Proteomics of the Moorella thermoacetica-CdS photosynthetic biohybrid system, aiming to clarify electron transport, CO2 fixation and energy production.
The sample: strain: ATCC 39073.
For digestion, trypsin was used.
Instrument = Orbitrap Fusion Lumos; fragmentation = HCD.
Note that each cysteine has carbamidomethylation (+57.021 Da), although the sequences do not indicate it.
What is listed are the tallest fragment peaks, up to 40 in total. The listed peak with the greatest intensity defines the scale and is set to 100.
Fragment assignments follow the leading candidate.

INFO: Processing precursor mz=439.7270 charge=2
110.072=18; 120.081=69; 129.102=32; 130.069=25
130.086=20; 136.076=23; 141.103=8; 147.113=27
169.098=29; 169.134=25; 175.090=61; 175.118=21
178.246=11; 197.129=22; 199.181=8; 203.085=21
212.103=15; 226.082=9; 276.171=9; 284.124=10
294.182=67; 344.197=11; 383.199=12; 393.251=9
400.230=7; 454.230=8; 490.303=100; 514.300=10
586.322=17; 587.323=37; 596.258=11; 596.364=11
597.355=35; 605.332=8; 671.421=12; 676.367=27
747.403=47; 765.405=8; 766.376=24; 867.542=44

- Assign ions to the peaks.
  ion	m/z
immonium F	120.081
y1-H2O	129.102
y1-NH3	130.086
y1	147.113
internal PV-CO	169.134
a2	175.090
internal PV	197.129
b2	203.085
y2-H2O	276.171
internal ADP	284.124
y2	294.182
internal PVF	344.197
y3	393.251
y4	490.303
y5-H2O	587.323
y5	605.332
y6	676.367
y7	747.403

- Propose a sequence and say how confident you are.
  MAADPVFK
How sure: 0.99

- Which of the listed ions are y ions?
  y1, y2, y3, y4, y5, y6 and y7.

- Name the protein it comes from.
  4Fe-4S ferredoxin-type domain-containing protein (Moth_2305, Q2RG47), residues 299 to 306 (shared; other genes: 1).

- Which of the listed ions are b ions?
  b2.